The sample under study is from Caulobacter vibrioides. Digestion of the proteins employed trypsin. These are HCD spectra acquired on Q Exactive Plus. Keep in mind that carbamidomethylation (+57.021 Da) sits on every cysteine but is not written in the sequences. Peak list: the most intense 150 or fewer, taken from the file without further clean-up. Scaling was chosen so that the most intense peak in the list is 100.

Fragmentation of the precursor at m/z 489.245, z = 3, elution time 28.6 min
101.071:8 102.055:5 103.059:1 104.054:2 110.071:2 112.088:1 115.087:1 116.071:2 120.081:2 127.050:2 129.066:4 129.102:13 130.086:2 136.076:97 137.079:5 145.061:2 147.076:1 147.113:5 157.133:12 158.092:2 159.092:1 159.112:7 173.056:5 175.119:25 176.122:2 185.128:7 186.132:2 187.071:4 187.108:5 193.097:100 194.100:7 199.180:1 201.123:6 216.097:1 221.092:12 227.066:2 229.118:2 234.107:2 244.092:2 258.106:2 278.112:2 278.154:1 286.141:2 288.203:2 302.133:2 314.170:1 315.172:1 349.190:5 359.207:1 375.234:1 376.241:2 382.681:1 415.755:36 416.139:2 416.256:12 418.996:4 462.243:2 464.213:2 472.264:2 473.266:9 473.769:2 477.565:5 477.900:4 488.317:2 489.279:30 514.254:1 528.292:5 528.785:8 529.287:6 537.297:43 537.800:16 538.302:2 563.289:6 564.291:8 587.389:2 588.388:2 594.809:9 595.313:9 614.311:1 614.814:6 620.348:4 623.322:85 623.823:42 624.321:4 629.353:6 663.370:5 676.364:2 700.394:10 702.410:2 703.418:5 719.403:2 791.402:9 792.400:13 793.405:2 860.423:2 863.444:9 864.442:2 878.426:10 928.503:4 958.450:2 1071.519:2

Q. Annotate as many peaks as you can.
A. 101.071 [imm. Q], 104.054 [imm. M], 112.088 [imm. R-NH3], 136.076 [imm. Y], 137.079 [imm. Y isotope], 145.061 [int GD-CO], 158.092 [y1-NH3], 173.056 [int GD], 175.119 [y1], 176.122 [y1 isotope], 193.097 [a2], 194.100 [a2 isotope], 201.123 [int DL-CO], 216.097 [int DQ-CO], 221.092 [b2], 229.118 [int DL], 244.092 [int DQ], 278.112 [b3], 288.203 [y2], 415.755 [y7++], 416.139 [int GDQD], 416.256 [y7++ isotope], 473.266 [y8++], 473.769 [y8++ isotope], 528.292 [y9-H2O++], 528.785 [y9-NH3++], 529.287 [y9-NH3++ isotope], 537.297 [y9++], 537.800 [y9++ isotope], 538.302 [y9++ 2nd isotope], 594.809 [y10++], 595.313 [y10++ isotope], 614.311 [y11-H2O++], 614.814 [y11-NH3++], 623.322 [y11++], 623.823 [y11++ isotope], 624.321 [y11++ 2nd isotope], 629.353 [y5-NH3], 700.394 [y6-NH3], 928.503 [y8-NH3]

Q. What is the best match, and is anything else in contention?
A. GYGDQDLAMRAIR
How sure: 0.99
Likely also present: LAEVTWTR/2 at m/z 488.27, with 185.128 [b2], 314.170 [b3], 462.243 [y3], 563.289 [y4], 791.402 [y6]